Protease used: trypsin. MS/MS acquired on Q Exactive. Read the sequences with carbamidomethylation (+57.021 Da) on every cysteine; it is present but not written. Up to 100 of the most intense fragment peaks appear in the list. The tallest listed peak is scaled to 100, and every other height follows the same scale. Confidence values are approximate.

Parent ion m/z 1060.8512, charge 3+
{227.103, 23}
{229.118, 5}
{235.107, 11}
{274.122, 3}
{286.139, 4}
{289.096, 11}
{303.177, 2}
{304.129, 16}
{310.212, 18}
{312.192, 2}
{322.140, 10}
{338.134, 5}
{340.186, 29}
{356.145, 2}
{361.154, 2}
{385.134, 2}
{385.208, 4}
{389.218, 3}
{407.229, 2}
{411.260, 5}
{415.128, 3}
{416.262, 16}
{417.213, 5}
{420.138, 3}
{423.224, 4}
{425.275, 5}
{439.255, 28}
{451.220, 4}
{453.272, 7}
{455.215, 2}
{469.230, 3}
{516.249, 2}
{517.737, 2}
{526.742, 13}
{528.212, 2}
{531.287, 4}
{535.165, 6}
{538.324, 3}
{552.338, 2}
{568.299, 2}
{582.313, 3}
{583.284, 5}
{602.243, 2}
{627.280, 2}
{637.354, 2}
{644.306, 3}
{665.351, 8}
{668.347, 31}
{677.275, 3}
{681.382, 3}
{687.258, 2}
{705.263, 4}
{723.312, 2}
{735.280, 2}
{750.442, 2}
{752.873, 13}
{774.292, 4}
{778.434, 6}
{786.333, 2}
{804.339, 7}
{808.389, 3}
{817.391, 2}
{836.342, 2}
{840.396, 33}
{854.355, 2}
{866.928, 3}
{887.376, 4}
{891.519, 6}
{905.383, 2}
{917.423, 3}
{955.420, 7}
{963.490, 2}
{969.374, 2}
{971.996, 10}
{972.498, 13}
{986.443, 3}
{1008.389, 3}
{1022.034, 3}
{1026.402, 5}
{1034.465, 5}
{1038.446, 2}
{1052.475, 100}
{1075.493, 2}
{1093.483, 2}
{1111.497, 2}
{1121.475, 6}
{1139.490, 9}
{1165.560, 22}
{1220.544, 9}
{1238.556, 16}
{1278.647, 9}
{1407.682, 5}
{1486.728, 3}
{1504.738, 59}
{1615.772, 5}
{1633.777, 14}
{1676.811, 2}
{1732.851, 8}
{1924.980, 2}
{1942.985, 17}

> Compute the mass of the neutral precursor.
In daltons, 3179.532, from (m/z − 1.00728) × 3.

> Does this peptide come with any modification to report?
Yes, it bears deamidation on N8.

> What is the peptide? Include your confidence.
YASICQMN[Deamidated]GLVPIVEPEILPDGDHDLQR
Assignment confidence: secure

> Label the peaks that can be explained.
227.103 -> internal-EP; 229.118 -> internal-VE; 235.107 -> b2; 274.122 -> internal-IC; 286.139 -> internal-N[Deamidated]GL; 289.096 -> internal-CQ; 303.177 -> y2; 304.129 -> b3-H2O; 310.212 -> internal-LVP; 322.140 -> b3; 338.134 -> internal-EPE-H2O; 340.186 -> internal-PEI; 356.145 -> internal-EPE; 361.154 -> internal-SIC; 385.134 -> internal-PDGD; 385.208 -> internal-N[Deamidated]GLV; 416.262 -> y3; 417.213 -> b4-H2O; 420.138 -> internal-CQM; 439.255 -> internal-PIVE; 453.272 -> internal-PEIL; 455.215 -> internal-VEPE; 469.230 -> internal-EPEI; 517.737 -> y9-H2O 2+; 526.742 -> y9 2+; 531.287 -> y4; 535.165 -> internal-CQMN[Deamidated]; 583.284 -> y10 2+; 665.351 -> internal-PIVEPE; 668.347 -> y5; 723.312 -> b6; 752.873 -> y13 2+; 808.389 -> y14-H2O 2+; 817.391 -> y14 2+; 836.342 -> b7-H2O; 840.396 -> y7; 854.355 -> b7; 866.928 -> y15 2+; 955.420 -> y8; 963.490 -> y17-NH3 2+; 969.374 -> b8; 971.996 -> y17 2+; 972.498 -> y17 2+ isotope; 1008.389 -> b9-H2O; 1026.402 -> b9; 1034.465 -> y9-H2O; 1052.475 -> y9; 1111.497 -> a10; 1121.475 -> b10-H2O; 1139.490 -> b10; 1165.560 -> y10; 1220.544 -> b11-H2O; 1238.556 -> b11; 1278.647 -> y11; 1407.682 -> y12; 1486.728 -> y13-H2O; 1504.738 -> y13; 1615.772 -> y14-H2O; 1633.777 -> y14; 1676.811 -> b15; 1732.851 -> y15; 1924.980 -> y17-H2O; 1942.985 -> y17

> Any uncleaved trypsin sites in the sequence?
Missed sites: 0.

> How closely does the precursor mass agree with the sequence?
Referenced to the computed m/z of 1060.8495, the error is +1.6 ppm.

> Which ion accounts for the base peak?
The peak at m/z 1052.475 comes from y9, that is, the last 9 residues (PDGDHDLQR), charge 1+.

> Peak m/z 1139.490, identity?
The signal at m/z 1139.490 is annotated b10: the first 10 residues (YASICQMNGL), charge 1+.